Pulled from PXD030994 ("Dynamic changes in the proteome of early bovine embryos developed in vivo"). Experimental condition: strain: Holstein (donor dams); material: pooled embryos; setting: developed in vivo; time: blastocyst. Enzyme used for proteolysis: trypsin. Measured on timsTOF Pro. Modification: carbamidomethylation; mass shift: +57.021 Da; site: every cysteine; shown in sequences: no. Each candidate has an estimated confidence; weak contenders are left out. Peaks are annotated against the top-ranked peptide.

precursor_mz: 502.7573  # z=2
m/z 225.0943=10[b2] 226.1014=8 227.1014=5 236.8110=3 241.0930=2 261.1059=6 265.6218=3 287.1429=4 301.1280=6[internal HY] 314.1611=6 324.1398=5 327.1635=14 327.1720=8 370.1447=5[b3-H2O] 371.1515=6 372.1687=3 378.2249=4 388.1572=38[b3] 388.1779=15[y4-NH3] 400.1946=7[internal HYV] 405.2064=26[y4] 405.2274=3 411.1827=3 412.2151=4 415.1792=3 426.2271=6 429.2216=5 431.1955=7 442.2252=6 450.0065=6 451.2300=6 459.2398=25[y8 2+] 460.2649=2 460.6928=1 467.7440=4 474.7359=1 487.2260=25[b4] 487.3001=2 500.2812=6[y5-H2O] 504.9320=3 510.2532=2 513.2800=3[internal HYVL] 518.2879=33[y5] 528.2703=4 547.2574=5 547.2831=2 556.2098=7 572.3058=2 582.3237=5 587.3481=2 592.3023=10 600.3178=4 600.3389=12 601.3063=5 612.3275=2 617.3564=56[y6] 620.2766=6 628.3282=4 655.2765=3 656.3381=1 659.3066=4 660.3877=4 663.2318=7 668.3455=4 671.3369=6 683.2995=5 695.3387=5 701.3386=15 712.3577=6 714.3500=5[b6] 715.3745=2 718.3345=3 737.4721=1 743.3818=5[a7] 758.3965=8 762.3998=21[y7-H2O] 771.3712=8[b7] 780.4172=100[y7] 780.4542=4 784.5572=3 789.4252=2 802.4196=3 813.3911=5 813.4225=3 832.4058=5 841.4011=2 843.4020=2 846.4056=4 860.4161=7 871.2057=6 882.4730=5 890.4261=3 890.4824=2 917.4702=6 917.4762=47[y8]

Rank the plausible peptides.
SHYVLNGSK
Estimated confidence: 99%

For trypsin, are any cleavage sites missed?
Count: 0.

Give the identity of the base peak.
m/z 780.4172, ion y7, the last 7 residues (YVLNGSK), charge 1+.